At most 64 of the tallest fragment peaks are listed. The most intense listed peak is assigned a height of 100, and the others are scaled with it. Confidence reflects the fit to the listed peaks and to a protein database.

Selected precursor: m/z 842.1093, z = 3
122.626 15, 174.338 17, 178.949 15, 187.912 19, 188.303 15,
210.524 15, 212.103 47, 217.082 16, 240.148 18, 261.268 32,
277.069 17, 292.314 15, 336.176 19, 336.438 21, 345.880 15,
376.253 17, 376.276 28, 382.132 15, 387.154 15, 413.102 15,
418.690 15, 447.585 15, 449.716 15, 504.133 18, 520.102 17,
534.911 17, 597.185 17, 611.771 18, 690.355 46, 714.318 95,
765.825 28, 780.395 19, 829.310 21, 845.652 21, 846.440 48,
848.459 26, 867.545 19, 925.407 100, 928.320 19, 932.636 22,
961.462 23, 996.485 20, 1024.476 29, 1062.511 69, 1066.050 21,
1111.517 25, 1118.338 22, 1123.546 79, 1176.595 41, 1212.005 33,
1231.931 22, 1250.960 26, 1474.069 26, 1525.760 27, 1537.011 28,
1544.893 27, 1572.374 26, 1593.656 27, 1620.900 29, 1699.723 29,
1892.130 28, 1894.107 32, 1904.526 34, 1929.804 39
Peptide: NGDRDGVPNVVIILTDGVSNINSR
Posterior probability: 0.45
Runners-up: NGDRDGVPNVVLILTDGVSNINSR - 0.45
Assigned peaks (best match): 690.355 -> y6; 714.318 -> b7; 846.440 -> y8; 848.459 -> y16-H2O++; 925.407 -> b9; 961.462 -> y9; 996.485 -> a10; 1024.476 -> b10; 1062.511 -> y10; 1066.050 -> b21-H2O++; 1123.546 -> b11

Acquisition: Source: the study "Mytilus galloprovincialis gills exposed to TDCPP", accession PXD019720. The sample originates from Mytilus galloprovincialis. Sample details: run type: fraction series; material: gills; mixed conditions: control, solvent control (acetone) and TDCPP 10 µg/L at 7 and 28 days; extract: high pH reversed-phase peptide fraction; fraction: fraction 4. Digest: trypsin. The instrument used was LTQ Orbitrap Elite.